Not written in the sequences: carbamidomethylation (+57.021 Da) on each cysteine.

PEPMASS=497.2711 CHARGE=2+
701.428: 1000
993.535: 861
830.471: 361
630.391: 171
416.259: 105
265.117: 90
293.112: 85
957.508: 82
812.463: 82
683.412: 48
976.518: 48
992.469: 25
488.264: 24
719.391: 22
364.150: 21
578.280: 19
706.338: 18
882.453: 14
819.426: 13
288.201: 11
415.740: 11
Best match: YEAK[hydroxyisobutyryl]QLR (prob. 90%)
PTMs: hydroxyisobutyrylation on K4
Matched intensity: 92%
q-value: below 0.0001
Protein match: Isoleucine--tRNA ligase, mitochondrial (Iars2, Q8BIJ6)
Location: 219-225
Taxon: Mus musculus
Stretches of unproven order: none
Fragment annotation: 701.428 is y5, 993.535 is parent, 830.471 is y6, 630.391 is y4, 416.259 is y3, 265.117 is a2, 293.112 is b2, 812.463 is y6-H2O, 488.264 is parent-H2O 2+, 364.150 is b3, 578.280 is b4, 706.338 is b5, 819.426 is b6, 288.201 is y2, 415.740 is y6 2+

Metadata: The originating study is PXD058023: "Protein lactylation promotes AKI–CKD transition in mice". The sample is from Mus musculus. Recorded for this sample: material: kidney. Proteins were proteolysed with trypsin. Mass spectrometer: timsTOF Pro. Note that fragments of known charge are reported as if singly charged.